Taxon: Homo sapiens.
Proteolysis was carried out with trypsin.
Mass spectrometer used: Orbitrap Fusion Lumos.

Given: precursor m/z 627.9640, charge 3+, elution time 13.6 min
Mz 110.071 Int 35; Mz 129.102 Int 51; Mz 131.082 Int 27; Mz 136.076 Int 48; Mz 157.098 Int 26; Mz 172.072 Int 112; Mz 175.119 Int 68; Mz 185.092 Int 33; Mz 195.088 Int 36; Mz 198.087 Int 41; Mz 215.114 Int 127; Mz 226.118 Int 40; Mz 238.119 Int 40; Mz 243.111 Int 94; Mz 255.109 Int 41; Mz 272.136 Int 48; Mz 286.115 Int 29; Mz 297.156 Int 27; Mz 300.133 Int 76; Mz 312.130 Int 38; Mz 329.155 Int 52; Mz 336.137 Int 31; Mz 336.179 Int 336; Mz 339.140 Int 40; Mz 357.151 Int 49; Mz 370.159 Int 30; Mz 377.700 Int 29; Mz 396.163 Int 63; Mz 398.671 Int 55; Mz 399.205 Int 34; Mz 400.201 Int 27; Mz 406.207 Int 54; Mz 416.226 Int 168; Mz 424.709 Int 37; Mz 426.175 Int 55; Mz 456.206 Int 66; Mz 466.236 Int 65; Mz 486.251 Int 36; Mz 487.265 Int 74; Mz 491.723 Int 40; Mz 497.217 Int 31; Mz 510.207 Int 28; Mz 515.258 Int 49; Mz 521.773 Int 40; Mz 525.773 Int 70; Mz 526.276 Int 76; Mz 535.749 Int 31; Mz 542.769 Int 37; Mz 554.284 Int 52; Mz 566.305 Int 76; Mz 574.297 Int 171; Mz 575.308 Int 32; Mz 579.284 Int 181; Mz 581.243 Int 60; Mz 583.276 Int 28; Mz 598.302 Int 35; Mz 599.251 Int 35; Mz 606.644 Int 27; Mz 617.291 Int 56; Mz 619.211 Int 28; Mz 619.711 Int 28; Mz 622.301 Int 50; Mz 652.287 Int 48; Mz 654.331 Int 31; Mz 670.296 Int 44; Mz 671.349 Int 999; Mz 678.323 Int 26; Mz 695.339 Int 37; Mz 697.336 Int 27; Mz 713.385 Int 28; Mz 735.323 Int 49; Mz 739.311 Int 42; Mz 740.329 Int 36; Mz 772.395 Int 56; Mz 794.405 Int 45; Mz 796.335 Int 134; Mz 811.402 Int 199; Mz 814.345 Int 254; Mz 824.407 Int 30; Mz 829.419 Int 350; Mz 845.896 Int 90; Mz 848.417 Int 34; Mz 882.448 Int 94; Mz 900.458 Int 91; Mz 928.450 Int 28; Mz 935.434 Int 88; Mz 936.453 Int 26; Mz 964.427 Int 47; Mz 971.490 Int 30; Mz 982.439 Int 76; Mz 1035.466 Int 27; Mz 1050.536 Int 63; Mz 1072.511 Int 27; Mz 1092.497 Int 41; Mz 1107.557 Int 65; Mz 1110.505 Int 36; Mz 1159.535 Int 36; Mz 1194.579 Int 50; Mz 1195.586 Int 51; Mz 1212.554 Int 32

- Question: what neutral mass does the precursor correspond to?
  The neutral mass is 1880.870 Da, from (m/z − 1.00728) × 3.

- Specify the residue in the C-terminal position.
  Residue: arginine (R).

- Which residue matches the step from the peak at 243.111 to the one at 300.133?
  gap=57.022; residue=glycine (G); residue mass=57.021

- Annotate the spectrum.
  175.12 = y1 +R, 416.23 = y4 +PGS, 487.27 = y5 +A, 574.30 = y6 +S, 671.35 = y7 +P, 336.18 = y7++, 772.40 = y8 +T, 829.42 = y9 +G, 900.46 = y10 +A, 971.49 = y11 +A, 486.25 = y11++, 172.07 = b3 +GGG, 243.11 = b4 +A, 300.13 = b5 +G, 357.15 = b6 +G, 599.25 = b10, 670.30 = b11 +A, 814.35 = b13 +SG, 982.44 = b15 +PA, 1110.51 = b17 +AG, 399.21 = y4-NH3, 654.33 = y7-NH3, 377.70 = y8-H2O++, 811.40 = y9-H2O, 406.21 = y9-H2O++, 882.45 = y10-H2O, 1050.54 = y12-H2O, 525.77 = y12-H2O++, 1107.56 = y13-H2O, 554.28 = y13-H2O++, 1194.58 = y14-H2O, 1195.59 = y14-NH3, 339.14 = b6-H2O, 396.16 = b7-H2O, 510.21 = b9-H2O, 581.24 = b10-H2O, 652.29 = b11-H2O, 739.31 = b12-H2O, 796.34 = b13-H2O, 964.43 = b15-H2O, 1035.47 = b16-H2O, 1092.50 = b17-H2O, 215.11 = a4, 272.14 = a5, 329.16 = a6, 157.10 = int PS-CO, 185.09 = int PS, 226.12 = int GPA, 297.16 = int GPAA, 526.28 = y12-H2O++ iso1

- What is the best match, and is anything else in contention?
  GGGAGGGGGAASGPAAGTPSAPGSR
P(correct): 0.99

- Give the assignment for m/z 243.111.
  Peak at m/z 243.111, assigned b4: the first 4 residues (GGGA), charge 1+.